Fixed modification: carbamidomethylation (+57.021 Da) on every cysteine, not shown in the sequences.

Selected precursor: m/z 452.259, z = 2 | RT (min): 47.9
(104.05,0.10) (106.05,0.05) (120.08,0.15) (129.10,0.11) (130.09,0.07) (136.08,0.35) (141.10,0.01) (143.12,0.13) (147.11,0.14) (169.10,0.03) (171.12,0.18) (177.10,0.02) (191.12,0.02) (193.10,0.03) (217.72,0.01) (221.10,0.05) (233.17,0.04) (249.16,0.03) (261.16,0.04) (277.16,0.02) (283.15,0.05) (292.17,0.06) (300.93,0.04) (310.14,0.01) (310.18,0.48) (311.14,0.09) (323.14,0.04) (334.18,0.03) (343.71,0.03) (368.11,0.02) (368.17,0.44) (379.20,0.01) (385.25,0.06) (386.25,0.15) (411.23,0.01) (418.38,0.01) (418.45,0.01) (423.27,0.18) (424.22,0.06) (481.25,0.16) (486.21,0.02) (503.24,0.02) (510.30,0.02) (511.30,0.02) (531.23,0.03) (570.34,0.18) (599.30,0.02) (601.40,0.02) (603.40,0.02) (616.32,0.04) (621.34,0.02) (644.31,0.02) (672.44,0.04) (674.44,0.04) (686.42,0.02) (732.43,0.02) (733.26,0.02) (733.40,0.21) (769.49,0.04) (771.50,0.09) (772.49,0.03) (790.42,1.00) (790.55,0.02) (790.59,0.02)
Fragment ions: y1 +K at 147.11, y2 +Y at 310.18, y3 +I at 423.27, y4 +F at 570.34, y5 +Y at 733.40, y6 +G at 790.42, b2 +IG at 171.12, b3 +Y at 334.18, b4 +F at 481.25, y1-H2O at 129.10, y1-NH3 at 130.09, y2-H2O at 292.17, y4-NH3²⁺ at 277.16, a2 at 143.12, int. GY-CO at 193.10, int. GY at 221.10, int. FI-CO at 233.17, int. FI at 261.16, int. YF-CO at 283.15, int. YF at 311.14, int. GYF at 368.17, immonium F at 120.08, immonium Y at 136.08
Proposed sequence: IGYFIYK, probability 99%
PTMs: none
Elemental formula: C47H66N8O10
Calculated mass: 902.4902 Da
Explained intensity: 76%
Bonds covered: 6 of 6
Source protein: Carbamoyl-phosphate synthase small subunit (CKN69_01940, A0A5F0MX12)
Position in protein: 349-355
Species: Carnobacterium divergens
Order not shown by the fragments: none

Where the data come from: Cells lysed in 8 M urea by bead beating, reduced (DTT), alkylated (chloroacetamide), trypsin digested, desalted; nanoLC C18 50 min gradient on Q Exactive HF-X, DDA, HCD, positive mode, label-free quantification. Conditions of this sample: material: bacterial cells; medium: meat simulation medium; time: exponential growth phase. Cleaved with trypsin. MS instrument: Q Exactive HF-X | fragmentation: HCD.